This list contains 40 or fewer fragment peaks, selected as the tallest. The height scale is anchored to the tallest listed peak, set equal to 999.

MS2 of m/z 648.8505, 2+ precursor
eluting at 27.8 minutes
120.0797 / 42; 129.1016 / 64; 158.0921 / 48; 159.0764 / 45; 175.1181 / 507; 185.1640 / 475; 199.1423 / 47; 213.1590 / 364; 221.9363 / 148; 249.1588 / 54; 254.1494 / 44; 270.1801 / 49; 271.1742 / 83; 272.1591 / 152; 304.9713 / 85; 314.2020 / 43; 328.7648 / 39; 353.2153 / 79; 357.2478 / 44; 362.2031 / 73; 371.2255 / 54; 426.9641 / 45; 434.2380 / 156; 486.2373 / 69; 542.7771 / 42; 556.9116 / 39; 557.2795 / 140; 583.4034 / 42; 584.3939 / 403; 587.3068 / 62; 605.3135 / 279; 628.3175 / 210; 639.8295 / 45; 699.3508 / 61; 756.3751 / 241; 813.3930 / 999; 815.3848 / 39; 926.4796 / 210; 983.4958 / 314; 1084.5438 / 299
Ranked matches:
1. VLTGLGGAAASSHR | 0.99
Modified residues: none; Molecular formula: C54H93N19O18; Calculated mass: 1295.6946 Da; Bond coverage: 10 of 13; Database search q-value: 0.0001; Neutral mass: 1295.686 Da
Peak identities:
- y1-NH3, 158.0921
- internal-TG, 159.0764
- y1, 175.1181
- a2, 185.1640
- b2, 213.1590
- internal-LTG-H2O, 254.1494
- internal-LTG, 272.1591
- b3, 314.2020
- b4-H2O, 353.2153
- b4, 371.2255
- y4, 486.2373
- y12^2+, 542.7771
- y5, 557.2795
- y6, 628.3175
- y7, 699.3508
- y8, 756.3751
- y9, 813.3930
- y10, 926.4796
- y11, 983.4958
- y12, 1084.5438

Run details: Source species: Mus musculus. Conditions of this sample: material: male germ cells; fraction: fraction 5. Peptides were produced with trypsin as the protease. Run on Q Exactive HF, fragmented with HCD.